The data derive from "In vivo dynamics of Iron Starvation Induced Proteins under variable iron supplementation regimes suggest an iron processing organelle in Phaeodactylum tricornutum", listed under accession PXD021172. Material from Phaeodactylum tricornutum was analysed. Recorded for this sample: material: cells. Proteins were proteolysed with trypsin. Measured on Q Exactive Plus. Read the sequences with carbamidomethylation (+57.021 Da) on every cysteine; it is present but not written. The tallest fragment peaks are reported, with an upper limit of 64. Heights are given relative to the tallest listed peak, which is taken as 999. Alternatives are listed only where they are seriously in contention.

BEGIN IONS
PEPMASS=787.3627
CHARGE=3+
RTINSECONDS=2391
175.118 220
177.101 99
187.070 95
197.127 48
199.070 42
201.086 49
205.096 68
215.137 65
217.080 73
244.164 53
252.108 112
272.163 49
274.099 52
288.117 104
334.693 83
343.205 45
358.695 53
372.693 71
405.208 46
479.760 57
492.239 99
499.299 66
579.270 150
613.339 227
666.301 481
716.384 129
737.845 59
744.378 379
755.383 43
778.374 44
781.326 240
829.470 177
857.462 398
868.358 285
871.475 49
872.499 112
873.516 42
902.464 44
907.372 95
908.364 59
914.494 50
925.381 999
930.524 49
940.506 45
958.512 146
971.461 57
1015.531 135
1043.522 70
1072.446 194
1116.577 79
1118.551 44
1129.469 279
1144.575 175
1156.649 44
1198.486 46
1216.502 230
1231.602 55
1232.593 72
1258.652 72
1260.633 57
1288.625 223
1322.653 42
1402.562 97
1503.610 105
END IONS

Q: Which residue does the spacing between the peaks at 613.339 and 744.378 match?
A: The residue matching the gap of 131.039 is methionine (M), residue mass 131.040.

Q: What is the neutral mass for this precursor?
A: Applying (m/z − 1.00728) × 3 yields 2359.066 Da.

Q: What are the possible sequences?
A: TRLQNMITGESGFGSDSSSTER - 99%

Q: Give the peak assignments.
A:
* 925.381 = y9
* 666.301 = y6
* 857.462 = b7
* 744.378 = b6
* 868.358 = y8
* 1129.469 = y11
* 781.326 = y7
* 1216.502 = y12
* 613.339 = b5
* 1288.625 = b12
* 175.118 = y1
* 1072.446 = y10
* 829.470 = a7
* 1144.575 = b10
* 579.270 = y5
* 958.512 = b8
* 1015.531 = b9
* 716.384 = a6
* 1503.610 = y15
* 288.117 = int. TGE
* 492.239 = y4
* 177.101 = int. GF-CO
* 1402.562 = y14
* 907.372 = y9-H2O
* 187.070 = int. GE
* 1116.577 = a10
* 217.080 = int. ES
* 372.693 = b6²⁺
* 205.096 = int. GF
* 499.299 = b4
* 215.137 = int. IT
* 479.760 = b8²⁺
* 1260.633 = a12
* 1231.602 = b11
* 197.127 = int. IT-H2O
* 1198.486 = y12-H2O
* 405.208 = y3
* 940.506 = b8-H2O
* 199.070 = int. ES-H2O

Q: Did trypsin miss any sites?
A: Yes; the enzyme missed 1, after R2.